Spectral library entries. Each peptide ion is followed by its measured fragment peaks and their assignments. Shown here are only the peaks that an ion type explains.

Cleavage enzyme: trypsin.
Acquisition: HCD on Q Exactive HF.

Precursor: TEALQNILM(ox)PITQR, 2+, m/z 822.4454
{614.364, 999} y5
{302.136, 793} b3
{874.483, 759} y7
{1101.610, 500} y9
{810.487, 408} y7-64
{761.399, 393} y6
{231.099, 391} b2
{1037.618, 360} y9-64
{1229.675, 304} y10
{1165.677, 259} y10-64
{404.227, 225} y3
{923.571, 174} y8-64
{987.570, 164} y8
{415.219, 135} b4
{640.302, 128} b6-17
{356.194, 114} int LQN
{770.410, 112} b7
{387.225, 102} a4
{657.321, 96} b6
{175.120, 92} y1
{203.103, 92} a2
{185.128, 81} int AL
{303.178, 78} y2
{242.151, 76} int LQ
{313.189, 63} int ALQ
{243.109, 61} int QN
{543.281, 60} b5
{606.338, 57} y10-18^2+
Reliability: very strong, 99%

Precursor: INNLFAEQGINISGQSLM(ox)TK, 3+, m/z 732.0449
{867.426, 999} y8
{780.394, 445} y7
{342.178, 378} b3
{228.134, 374} b2
{1094.550, 360} y10
{200.141, 315} a2
{803.427, 293} y8-64
{595.314, 280} y5
{716.399, 190} y7-64
{987.500, 173} b9
{980.518, 157} y9
{723.380, 131} y6
{455.264, 129} b4
{395.196, 129} y3
{325.152, 123} b3-17
{602.330, 116} b5
{489.249, 110} int NNLF
{673.378, 104} b6
Reliability: very strong, 99%

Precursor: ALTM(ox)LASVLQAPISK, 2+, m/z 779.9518
{444.283, 999} y4
{942.564, 839} y9
{1013.600, 805} y10
{756.464, 496} y7
{515.319, 413} y5
{1126.685, 393} y11
{249.091, 378} int TM(ox)
{234.145, 309} y2
{433.213, 285} b4
{362.176, 242} int LTM(ox)
{415.203, 230} b4-18
{157.134, 216} a2
{643.379, 208} y6
{855.532, 202} y8
{185.129, 166} b2
{518.303, 149} a5
{268.167, 145} b3-18
{286.176, 140} b3
{546.296, 138} b5
{231.081, 106} int TM(ox)-18
{261.128, 100} int M(ox)L
{242.151, 97} int LQ
{626.355, 94} y6-17
{747.951, 93} p-64^2+
{528.288, 85} b5-18
{617.332, 78} b6
{785.425, 77} b8-18
{332.165, 77} int M(ox)LA
{233.131, 77} int M(ox)L-28
{599.322, 76} b6-18
{298.176, 74} int PIS
{553.333, 73} b6-64
Reliability: very strong, 99%

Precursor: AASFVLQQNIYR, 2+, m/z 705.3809
{934.512, 999} y7
{821.426, 636} y6
{1033.586, 479} y8
{230.114, 275} b3
{693.371, 257} y5
{359.173, 203} b4-18
{565.307, 194} y4
{212.104, 159} b3-18
{338.181, 139} y2
{1267.675, 137} y10
{1180.652, 130} y9
{175.119, 120} y1
{476.249, 116} b5
{207.114, 89} int SF-28
{676.344, 87} y5-17
{235.109, 82} int SF
{804.404, 74} y6-17
Reliability: very strong, 99%

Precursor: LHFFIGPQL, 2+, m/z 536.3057
{715.394, 999} b6
{398.220, 529} b3
{545.289, 449} b4
{251.151, 406} b2
{226.119, 287} int PQ
{658.374, 263} b5
{132.102, 235} y1
{340.188, 225} y3-17
{243.134, 166} y2-17
{155.082, 159} int GP
{283.141, 155} int GPQ
{687.399, 152} a6
{357.215, 128} y3
{517.296, 122} a4
{127.087, 114} int GP-28
{940.500, 89} b8
{285.135, 67} int HF
{242.151, 66} y2-18
{120.081, 59} immonium F
{260.161, 58} y2
{812.444, 43} b7
{697.385, 42} b6-18
{397.210, 41} y4-17
Reliability: very strong, 99%

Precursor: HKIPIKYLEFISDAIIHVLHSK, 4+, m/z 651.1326
{720.418, 999} y6
{833.503, 726} y7
{379.247, 606} b3
{497.319, 570} b8^2+
{828.467, 545} b14^2+
{805.448, 513} y14^2+ iso1
{266.161, 510} b2
{1219.687, 506} y11
{360.712, 471} y6^2+
{440.775, 437} b7^2+
{804.941, 429} y14^2+
{583.355, 401} y5
{666.883, 395} y12^2+
{234.146, 390} y2
{610.344, 360} y11^2+
{635.372, 353} b10^2+
{484.289, 323} y4
{793.447, 322} b13^2+ iso1
{792.948, 300} b13^2+
{740.930, 276} y13^2+ iso1
{943.031, 270} y16^2+
{740.425, 258} y13^2+
{361.232, 249} b3-18
{1132.667, 228} y10
{417.258, 223} y7^2+
{561.837, 220} b9^2+
{795.941, 217} y14-18^2+
Reliability: very strong, 99%